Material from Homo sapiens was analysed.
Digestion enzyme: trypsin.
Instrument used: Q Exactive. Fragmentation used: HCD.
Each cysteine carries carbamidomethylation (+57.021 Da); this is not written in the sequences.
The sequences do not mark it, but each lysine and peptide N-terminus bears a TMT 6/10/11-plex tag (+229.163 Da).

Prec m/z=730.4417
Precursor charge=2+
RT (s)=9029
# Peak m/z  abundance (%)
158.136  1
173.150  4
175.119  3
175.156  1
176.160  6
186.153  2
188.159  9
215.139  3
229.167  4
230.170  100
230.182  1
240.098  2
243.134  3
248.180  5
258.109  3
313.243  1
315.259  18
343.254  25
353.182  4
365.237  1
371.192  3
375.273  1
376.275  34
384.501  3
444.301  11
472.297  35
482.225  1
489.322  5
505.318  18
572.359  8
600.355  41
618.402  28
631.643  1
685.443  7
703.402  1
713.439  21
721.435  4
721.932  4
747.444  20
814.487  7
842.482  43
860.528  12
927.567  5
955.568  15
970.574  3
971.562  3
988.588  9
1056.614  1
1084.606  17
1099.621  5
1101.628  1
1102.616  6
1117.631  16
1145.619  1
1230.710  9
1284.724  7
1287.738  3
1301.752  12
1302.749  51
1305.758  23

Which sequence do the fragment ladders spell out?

Precursor m/z = 730.4417, charge = 2+, neutral mass = 1458.869 Da.

Stepping through the y ions from the C-terminus, beginning from water plus a proton (19.018):
y1 376.275: +357.257 = K(+229.16)
y2 505.318: +129.043 = E
y3 618.402: +113.084 = L/I
y4 747.444: +129.042 = E
y5 860.528: +113.084 = L/I
y6 988.588: +128.060 = Q
y7 1117.631: +129.043 = E
From the last y ion up to MH+: 342.25 = L/I with the terminal +229.16

b series (read from the N-terminus; start 1.007, a proton):
b1 343.254: +342.247 = L/I with the terminal +229.16
b2 472.297: +129.043 = E
b3 600.355: +128.058 = Q
b4 713.439: +113.084 = L/I
b5 842.482: +129.043 = E
b6 955.568: +113.086 = L/I
b7 1084.606: +129.038 = E
Taking water and the last b ion from MH+ leaves 357.26 = K(+229.16)

Spectrum assigned to LEQLELEK (calc. 1458.870 Da). The mass differences alone cannot distinguish L from I.

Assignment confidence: near certain, 99%
Identified fragments:
215.139: internal LE-28
230.170: cleaved tag
240.098: internal EQ-18
243.134: internal LE
258.109: internal EQ
315.259: a1
343.254: b1
353.182: internal EQL-18
371.192: internal EQL
376.275: y1
444.301: a2
472.297: b2
505.318: y2
572.359: a3
600.355: b3
618.402: y3
685.443: a4
713.439: b4
721.435: p-18^2
721.932: p-17^2
747.444: y4
814.487: a5
842.482: b5
860.528: y5
927.567: a6
955.568: b6
970.574: y6-18
971.562: y6-17
988.588: y6
1056.614: a7
1084.606: b7
1099.621: y7-18
1117.631: y7